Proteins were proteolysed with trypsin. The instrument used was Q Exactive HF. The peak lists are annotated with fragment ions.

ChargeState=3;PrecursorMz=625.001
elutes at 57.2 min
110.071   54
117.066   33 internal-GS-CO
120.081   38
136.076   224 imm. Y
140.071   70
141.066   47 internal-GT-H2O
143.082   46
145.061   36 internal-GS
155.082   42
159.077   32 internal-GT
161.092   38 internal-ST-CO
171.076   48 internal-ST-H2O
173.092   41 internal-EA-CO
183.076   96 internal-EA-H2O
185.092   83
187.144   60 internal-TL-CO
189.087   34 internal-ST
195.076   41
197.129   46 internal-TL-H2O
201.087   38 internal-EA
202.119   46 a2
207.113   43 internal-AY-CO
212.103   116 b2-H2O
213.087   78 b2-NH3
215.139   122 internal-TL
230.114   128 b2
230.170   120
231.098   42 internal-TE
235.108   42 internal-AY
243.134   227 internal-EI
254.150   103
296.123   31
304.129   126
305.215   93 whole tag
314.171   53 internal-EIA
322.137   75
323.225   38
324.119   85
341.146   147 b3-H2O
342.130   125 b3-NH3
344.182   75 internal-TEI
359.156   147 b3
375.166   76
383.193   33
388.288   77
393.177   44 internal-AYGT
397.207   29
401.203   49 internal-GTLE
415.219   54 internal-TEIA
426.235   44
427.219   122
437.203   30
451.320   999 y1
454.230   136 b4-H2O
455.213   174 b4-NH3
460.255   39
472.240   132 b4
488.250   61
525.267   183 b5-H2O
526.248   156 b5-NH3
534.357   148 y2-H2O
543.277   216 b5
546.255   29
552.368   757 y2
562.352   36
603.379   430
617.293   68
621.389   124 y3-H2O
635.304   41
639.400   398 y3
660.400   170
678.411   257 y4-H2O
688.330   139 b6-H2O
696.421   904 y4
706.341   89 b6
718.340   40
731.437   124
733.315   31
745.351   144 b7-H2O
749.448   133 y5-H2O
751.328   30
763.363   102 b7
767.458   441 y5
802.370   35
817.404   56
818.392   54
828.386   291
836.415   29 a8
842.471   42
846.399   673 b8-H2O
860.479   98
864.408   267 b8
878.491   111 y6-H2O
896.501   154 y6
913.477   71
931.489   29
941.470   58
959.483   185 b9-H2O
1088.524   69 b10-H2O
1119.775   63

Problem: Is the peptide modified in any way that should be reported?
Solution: Yes. Present: a TMTpro tag on K15.

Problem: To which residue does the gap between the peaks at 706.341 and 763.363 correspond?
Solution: The spacing of 57.022 matches glycine (G), whose residue mass is 57.021.

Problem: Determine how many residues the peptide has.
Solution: The peptide is 15 residues long.

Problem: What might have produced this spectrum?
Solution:
1. QTEIAYGTLEAGSTK(+304.21), 0.99

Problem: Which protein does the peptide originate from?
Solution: Glutamate receptor 1 (Gria1, P19490), residues 656 to 670.

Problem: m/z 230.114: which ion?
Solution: m/z: 230.114 | Ion: b2 | Description: the first 2 residues (QT), charge 1+

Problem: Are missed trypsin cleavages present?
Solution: No missed cleavages.